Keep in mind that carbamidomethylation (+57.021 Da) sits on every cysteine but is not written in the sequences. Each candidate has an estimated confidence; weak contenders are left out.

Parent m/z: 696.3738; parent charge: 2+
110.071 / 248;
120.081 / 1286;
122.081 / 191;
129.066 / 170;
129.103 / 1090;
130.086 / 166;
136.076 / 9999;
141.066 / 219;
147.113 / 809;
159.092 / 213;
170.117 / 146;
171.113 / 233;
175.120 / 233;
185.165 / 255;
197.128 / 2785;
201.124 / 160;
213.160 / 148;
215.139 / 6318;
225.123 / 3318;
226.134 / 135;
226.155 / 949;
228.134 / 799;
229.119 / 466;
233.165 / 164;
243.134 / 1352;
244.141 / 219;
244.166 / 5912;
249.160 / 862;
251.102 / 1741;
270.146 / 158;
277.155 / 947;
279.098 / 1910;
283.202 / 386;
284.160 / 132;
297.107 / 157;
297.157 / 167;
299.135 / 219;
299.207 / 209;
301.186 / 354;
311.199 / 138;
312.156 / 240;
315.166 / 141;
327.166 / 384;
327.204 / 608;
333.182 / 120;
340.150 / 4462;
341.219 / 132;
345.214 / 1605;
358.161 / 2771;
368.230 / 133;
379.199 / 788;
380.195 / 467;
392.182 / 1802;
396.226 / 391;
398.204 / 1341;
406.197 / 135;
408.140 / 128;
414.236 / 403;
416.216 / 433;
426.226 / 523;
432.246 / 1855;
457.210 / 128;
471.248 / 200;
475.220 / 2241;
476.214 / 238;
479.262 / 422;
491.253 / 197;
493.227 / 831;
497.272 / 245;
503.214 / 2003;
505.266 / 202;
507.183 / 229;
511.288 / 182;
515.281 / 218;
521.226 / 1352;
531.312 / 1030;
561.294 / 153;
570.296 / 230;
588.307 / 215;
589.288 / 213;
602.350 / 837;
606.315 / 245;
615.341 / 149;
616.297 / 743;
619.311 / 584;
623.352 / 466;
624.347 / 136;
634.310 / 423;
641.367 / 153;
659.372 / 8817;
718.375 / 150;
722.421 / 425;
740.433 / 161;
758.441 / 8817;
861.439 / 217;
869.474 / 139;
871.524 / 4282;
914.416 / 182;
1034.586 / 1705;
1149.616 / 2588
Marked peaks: [(147.113, "y1"), (244.166, "y2"), (345.214, "y3"), (432.246, "y4"), (531.312, "y5"), (602.350, "y6"), (659.372, "y7"), (758.441, "y8"), (871.524, "y9"), (1034.586, "y10"), (1149.616, "y11"), (243.134, "b2"), (358.161, "b3"), (521.226, "b4"), (634.310, "b5"), (861.439, "b8"), (129.103, "y1-H2O"), (130.086, "y1-NH3"), (226.155, "y2-H2O"), (327.204, "y3-H2O"), (414.236, "y4-H2O"), (641.367, "y7-H2O"), (740.433, "y8-H2O"), (225.123, "b2-H2O"), (340.150, "b3-H2O"), (503.214, "b4-H2O"), (616.297, "b5-H2O"), (215.139, "a2"), (493.227, "a4"), (606.315, "a5"), (129.066, "internal-GA"), (171.113, "internal-AV"), (185.165, "internal-LV-CO"), (201.124, "internal-LD-CO"), (213.160, "internal-LV"), (228.134, "internal-VGA"), (229.119, "internal-LD"), (249.160, "internal-YL-CO"), (251.102, "internal-DY-CO"), (277.155, "internal-YL"), (279.098, "internal-DY"), (315.166, "internal-GAVS"), (341.219, "internal-LVGA"), (392.182, "internal-LDY"), (491.253, "internal-DYLV"), (505.266, "internal-LDYL"), (136.076, "immonium Y")]
Peptide call: ELDYLVGAVSTPK [99%]
Bonds covered: 11 of 12
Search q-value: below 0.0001
Species: Solanum lycopersicum
Neutral mass: 1390.733 Da
Residues whose order the peaks leave open: E1-L2

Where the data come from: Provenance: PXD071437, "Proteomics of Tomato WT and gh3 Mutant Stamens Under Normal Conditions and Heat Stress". This one is from Solanum lycopersicum. Peptides were generated by digestion with trypsin. Instrument: Q Exactive.